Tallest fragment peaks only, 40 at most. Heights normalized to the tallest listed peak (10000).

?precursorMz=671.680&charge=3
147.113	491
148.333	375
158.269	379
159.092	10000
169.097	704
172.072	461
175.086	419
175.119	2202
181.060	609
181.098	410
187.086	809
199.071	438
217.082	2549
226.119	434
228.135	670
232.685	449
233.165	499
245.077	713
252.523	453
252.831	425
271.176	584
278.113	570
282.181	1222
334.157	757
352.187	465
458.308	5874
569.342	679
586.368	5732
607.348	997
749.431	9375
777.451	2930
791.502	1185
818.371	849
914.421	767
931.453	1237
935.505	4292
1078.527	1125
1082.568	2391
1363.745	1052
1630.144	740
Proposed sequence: DEYNKPAIFWYQGILR
Reliability: secure
PTMs: none
Intensity explained: 79%
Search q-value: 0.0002
From protein: Outer membrane protein assembly factor BamD (bamD, O25930)
Protein positions: 31-46
Protein's organism: Helicobacter pylori
Fragment assignments:
mz,ion
159.092,Imm-W
169.097,int(PA)
175.119,y1
217.082,a2
245.077,b2
271.176,y2-NH3
278.113,int(YN)
282.181,int(PAI)
334.157,int(FW)
458.308,y4
569.342,y5-NH3
586.368,y5
749.431,y6
818.371,b7
914.421,b8-NH3
931.453,b8
935.505,y7
1078.527,b9
1082.568,y8
1363.745,y11

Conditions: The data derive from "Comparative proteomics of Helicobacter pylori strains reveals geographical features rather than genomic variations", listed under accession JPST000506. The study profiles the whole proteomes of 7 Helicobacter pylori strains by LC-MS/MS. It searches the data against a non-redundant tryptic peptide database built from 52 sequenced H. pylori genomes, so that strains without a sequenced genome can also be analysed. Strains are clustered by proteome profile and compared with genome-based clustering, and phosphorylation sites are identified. The sample: organism: Helicobacter pylori. Protease used: trypsin.